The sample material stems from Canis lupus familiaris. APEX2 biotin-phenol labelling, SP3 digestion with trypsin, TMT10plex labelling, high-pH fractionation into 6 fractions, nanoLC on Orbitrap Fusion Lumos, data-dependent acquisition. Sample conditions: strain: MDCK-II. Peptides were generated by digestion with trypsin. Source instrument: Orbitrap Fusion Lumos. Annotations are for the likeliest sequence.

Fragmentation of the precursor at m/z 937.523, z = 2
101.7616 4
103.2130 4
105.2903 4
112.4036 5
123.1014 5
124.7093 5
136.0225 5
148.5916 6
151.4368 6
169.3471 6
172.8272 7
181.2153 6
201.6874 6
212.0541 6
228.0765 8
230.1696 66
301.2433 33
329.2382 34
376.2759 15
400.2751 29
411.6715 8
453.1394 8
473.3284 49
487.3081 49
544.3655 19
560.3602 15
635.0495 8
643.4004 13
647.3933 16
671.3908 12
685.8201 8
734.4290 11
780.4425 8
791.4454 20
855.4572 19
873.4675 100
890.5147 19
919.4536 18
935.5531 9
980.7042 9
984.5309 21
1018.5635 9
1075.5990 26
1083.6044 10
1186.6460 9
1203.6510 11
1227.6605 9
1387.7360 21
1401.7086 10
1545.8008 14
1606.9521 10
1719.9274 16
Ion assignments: 230.17 tag ion; 473.33 y2; 487.31 b3; 329.24 b1; 301.24 a1; 400.28 b2; 1075.60 y9; 1387.74 y12; 984.53 b8; 791.45 y6; 890.51 y7; 647.39 y4; 376.28 y1; 560.36 y3; 1545.80 y14; 643.40 a5; 671.39 b5; 734.43 y5; 1203.65 y10; 1401.71 b13; 1083.60 b9; 1227.66 b11; 1018.56 y8
Candidates, best first:
* [+229.1629]-VASPSQGQVGSSSPK[+229.1629] (prob. 99%)
Mods: a TMT 6/10/11-plex tag on the N-terminus and a TMT 6/10/11-plex tag on K15
Elemental formula: C74[13C]8H138N20[15N]2O27
Bond coverage: 13 of 14
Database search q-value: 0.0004
Neutral mass: 1873.031 Da